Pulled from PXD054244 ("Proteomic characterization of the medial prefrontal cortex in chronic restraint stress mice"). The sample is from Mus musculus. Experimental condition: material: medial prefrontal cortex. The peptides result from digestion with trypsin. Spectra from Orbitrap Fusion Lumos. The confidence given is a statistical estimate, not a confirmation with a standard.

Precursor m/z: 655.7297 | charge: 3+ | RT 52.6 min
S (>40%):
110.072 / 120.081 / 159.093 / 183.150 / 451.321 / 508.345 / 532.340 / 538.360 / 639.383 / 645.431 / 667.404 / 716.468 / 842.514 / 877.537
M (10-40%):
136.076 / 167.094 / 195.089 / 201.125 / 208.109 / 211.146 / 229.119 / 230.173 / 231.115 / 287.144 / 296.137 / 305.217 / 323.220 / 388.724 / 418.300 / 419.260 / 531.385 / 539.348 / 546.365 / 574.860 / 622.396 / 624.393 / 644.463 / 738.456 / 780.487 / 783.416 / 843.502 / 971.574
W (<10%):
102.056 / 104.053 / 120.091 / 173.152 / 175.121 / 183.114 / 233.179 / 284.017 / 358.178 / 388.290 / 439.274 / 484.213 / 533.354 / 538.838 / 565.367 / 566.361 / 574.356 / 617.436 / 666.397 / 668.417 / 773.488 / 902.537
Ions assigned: Imm-E at 102.056, Imm-W at 159.093, whole tag at 305.217, b1 at 419.260, y5^2 at 439.274, y1 at 451.321, b2 at 532.340, y2 at 538.360, a3 at 617.436, b3 at 645.431, y3 at 667.404, b4 at 716.468, y4 at 780.487, y5 at 877.537, b5 at 902.537, b6-18 at 971.574
Peptide call: (tmtpro)-NLIAWSVPLESK(tmtpro) (99%)
Molecular formula: C79[13C]14H151N17[15N]4O24
Explained intensity: 39%
Bonds covered: 10 of 11
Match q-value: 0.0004
Organism: Mus musculus
Measured neutral mass: 1964.167 Da
Order not shown by the fragments: S6-V7